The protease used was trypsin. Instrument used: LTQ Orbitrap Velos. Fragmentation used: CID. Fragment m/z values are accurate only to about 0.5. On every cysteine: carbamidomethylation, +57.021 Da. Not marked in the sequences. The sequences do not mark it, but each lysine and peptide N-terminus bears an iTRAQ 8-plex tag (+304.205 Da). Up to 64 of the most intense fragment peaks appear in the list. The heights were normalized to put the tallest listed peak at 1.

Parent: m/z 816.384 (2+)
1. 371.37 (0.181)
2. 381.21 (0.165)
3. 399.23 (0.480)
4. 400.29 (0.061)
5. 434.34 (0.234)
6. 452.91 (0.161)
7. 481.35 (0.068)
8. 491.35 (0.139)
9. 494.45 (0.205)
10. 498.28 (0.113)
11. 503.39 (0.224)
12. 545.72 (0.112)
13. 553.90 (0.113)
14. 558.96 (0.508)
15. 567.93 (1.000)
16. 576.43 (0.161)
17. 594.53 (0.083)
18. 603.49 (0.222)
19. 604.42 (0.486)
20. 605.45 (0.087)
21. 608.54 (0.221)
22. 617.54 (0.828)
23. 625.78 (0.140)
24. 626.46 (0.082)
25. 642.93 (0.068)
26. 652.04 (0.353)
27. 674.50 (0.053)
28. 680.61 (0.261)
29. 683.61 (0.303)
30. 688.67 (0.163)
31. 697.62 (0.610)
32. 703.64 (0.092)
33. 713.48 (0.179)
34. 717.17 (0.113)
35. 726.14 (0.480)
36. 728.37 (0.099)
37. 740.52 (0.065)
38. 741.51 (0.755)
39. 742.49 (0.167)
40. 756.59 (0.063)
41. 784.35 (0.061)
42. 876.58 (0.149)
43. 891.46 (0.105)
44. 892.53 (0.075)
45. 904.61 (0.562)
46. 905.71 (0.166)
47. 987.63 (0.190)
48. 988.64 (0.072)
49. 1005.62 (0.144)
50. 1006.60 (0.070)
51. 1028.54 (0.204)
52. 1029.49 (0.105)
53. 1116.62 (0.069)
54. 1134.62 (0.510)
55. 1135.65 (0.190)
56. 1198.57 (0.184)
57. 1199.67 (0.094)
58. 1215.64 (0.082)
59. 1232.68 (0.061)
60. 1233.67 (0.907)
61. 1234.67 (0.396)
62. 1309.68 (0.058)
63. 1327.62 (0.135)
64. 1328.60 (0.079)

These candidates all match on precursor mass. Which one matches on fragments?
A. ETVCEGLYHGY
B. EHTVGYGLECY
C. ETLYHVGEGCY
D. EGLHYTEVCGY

Pick D, EGLHYTEVCGY. The matched b and y ions number 5 for A, 3 for B, 6 for C and 20 for D.

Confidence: near certain, 99%
Marked peaks: 381.21 is y3-H2O | 399.23 is y3 | 400.29 is y3 iso1 | 434.34 is b1 | 452.91 is b5^2 | 481.35 is y4-NH3 | 491.35 is b2 | 498.28 is y4 | 503.39 is b6^2 | 567.93 is b7^2 | 576.43 is a3 | 604.42 is b3 | 605.45 is b3 iso1 | 617.54 is b8^2 | 697.62 is b9^2 | 713.48 is a4 | 726.14 is b10^2 | 728.37 is y6 | 741.51 is b4 | 742.49 is b4 iso1 | 876.58 is a5 | 891.46 is y7 | 892.53 is y7 iso1 | 904.61 is b5 | 905.71 is b5 iso1 | 987.63 is b6-H2O | 988.64 is b6-H2O iso1 | 1005.62 is b6 | 1006.60 is b6 iso1 | 1028.54 is y8 | 1029.49 is y8 iso1 | 1116.62 is b7-H2O | 1134.62 is b7 | 1135.65 is b7 iso1 | 1198.57 is y10 | 1199.67 is y10 iso1 | 1215.64 is b8-H2O | 1233.67 is b8 | 1234.67 is b8 iso1